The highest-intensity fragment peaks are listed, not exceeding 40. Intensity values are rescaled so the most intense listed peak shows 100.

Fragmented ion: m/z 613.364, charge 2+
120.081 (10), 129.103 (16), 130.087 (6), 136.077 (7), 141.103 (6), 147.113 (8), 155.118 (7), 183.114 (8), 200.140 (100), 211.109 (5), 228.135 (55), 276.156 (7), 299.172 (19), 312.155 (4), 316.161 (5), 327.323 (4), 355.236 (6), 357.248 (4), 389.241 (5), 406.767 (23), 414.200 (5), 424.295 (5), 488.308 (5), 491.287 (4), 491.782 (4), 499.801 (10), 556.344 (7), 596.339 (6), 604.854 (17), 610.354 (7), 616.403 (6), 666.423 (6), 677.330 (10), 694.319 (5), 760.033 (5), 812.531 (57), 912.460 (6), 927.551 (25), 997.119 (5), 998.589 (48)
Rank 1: NLADPVKVIEK
Reliability: high, 99%
Other possibilities: none
Calculated monoisotopic mass: 1224.7078 Da; Cleavages seen: 9 of 10; Protein: Dehydrogenase/reductase SDR family member 9 (DHRS9, Q9BPW9); Neutral mass: 1224.713 Da
Peaks accounted for:
| m/z | ion |
|---|---|
| 129.103 | y1-H2O+ |
| 130.087 | y1-NH3+ |
| 147.113 | y1+ |
| 200.140 | a2+ |
| 211.109 | b2-NH3+ |
| 228.135 | b2+ |
| 276.156 | y2+ |
| 299.172 | b3+ |
| 312.155 | internal-DPV |
| 389.241 | y3+ |
| 406.767 | y7++ |
| 414.200 | b4+ |
| 424.295 | internal-PVKV |
| 488.308 | y4+ |
| 491.287 | y9-NH3++ |
| 499.801 | y9++ |
| 556.344 | y10++ |
| 604.854 | p-NH3++ |
| 616.403 | y5+ |
| 666.423 | internal-PVKVIE |
| 812.531 | y7+ |
| 927.551 | y8+ |
| 998.589 | y9+ |

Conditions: The sample analysed here came from Homo sapiens. Fragmentation = HCD.